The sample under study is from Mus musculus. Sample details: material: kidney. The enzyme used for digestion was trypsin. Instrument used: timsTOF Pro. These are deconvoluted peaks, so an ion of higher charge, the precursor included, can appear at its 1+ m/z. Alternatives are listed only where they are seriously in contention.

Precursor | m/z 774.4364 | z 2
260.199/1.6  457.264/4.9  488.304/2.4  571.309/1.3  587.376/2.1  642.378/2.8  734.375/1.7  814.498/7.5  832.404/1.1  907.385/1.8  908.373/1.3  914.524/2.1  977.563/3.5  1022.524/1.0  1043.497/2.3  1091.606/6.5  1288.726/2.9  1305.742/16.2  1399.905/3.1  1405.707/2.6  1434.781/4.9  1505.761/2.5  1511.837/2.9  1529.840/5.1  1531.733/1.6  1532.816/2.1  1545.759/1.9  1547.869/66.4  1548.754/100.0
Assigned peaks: 260.199 -> y2, 488.304 -> y4, 587.376 -> y5, 814.498 -> y7, 977.563 -> y8, 1091.606 -> y9, 1305.742 -> y10, 1434.781 -> y11, 457.264 -> b3, 571.309 -> b4, 734.375 -> b5, 1288.726 -> y10-NH3, 1547.869 -> p
Proposed peptide: LEK[hydroxyisobutyryl]NYNLVEVLK, 90%
Chemical formula: C71H118N16O22; Theoretical neutral mass: 1546.8607 Da; Share of listed intensity explained: 48%; Bonds covered: 8 of 11; Protein match: Heparin cofactor 2 (Serpind1, P49182); Protein's organism: Mus musculus; Measured neutral mass: 1546.858 Da; Stretches of unproven order: N6-L7, E9-V10, L11-K12